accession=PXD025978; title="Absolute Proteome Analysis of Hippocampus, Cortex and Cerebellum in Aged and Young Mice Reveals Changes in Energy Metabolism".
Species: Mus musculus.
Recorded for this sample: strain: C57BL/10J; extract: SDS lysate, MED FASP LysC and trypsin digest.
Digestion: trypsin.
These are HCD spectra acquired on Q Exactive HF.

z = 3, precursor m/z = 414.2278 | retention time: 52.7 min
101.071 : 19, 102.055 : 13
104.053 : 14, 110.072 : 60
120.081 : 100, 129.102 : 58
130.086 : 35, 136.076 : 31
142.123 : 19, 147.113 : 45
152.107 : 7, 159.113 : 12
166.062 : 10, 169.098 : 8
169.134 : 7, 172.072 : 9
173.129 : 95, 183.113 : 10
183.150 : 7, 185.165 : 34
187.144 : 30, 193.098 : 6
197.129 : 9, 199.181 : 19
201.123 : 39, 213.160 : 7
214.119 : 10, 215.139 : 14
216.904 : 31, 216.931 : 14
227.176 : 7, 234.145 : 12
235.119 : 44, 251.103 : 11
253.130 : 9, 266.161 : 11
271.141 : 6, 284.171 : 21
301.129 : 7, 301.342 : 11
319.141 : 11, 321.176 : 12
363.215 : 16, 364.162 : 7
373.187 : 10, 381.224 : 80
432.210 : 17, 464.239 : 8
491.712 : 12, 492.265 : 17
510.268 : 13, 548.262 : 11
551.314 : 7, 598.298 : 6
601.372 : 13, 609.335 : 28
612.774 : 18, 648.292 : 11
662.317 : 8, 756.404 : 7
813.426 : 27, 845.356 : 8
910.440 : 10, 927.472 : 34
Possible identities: {"LTVNGFVEPHK": 0.99}
Elemental formula: C57H89N15O16
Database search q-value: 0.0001
Source protein: Importin-11 (Ipo11, Q8K2V6)
Position in protein: 221-231
Neutral mass: 1239.662 Da
Residues the ladder does not order: L1-T2
Fragment assignments:
101.071 : 19 "?", 102.055 : 13 "imm(E)"
104.053 : 14 "?", 110.072 : 60 "imm(H)"
120.081 : 100 "imm(F)", 129.102 : 58 "y(1)-H2O"
130.086 : 35 "y(1)-NH3", 136.076 : 31 "?"
142.123 : 19 "?", 147.113 : 45 "y(1)"
152.107 : 7 "?", 159.113 : 12 "?"
166.062 : 10 "?", 169.098 : 8 "?"
169.134 : 7 "?", 172.072 : 9 "internal NG"
173.129 : 95 "internal TV-CO", 183.113 : 10 "internal TV-H2O"
183.150 : 7 "?", 185.165 : 34 "?"
187.144 : 30 "a(2)", 193.098 : 6 "?"
197.129 : 9 "b(2)-H2O", 199.181 : 19 "?"
201.123 : 39 "internal TV", 213.160 : 7 "?"
214.119 : 10 "internal VN", 215.139 : 14 "b(2)"
216.904 : 31 "?", 216.931 : 14 "?"
227.176 : 7 "?", 234.145 : 12 "?"
235.119 : 44 "internal PH", 251.103 : 11 "?"
253.130 : 9 "?", 266.161 : 11 "y(2)-H2O"
271.141 : 6 "internal VNG", 284.171 : 21 "y(2)"
301.129 : 7 "?", 301.342 : 11 "?"
319.141 : 11 "internal NGF", 321.176 : 12 "?"
363.215 : 16 "y(3)-H2O", 364.162 : 7 "internal EPH"
373.187 : 10 "?", 381.224 : 80 "y(3)"
432.210 : 17 "?", 464.239 : 8 "y(8)^2+"
491.712 : 12 "?", 492.265 : 17 "?"
510.268 : 13 "y(4)", 548.262 : 11 "?"
551.314 : 7 "?", 598.298 : 6 "?"
601.372 : 13 "?", 609.335 : 28 "y(5)"
612.774 : 18 "?", 648.292 : 11 "?"
662.317 : 8 "?", 756.404 : 7 "y(6)"
813.426 : 27 "y(7)", 845.356 : 8 "?"
910.440 : 10 "y(8)-NH3", 927.472 : 34 "y(8)"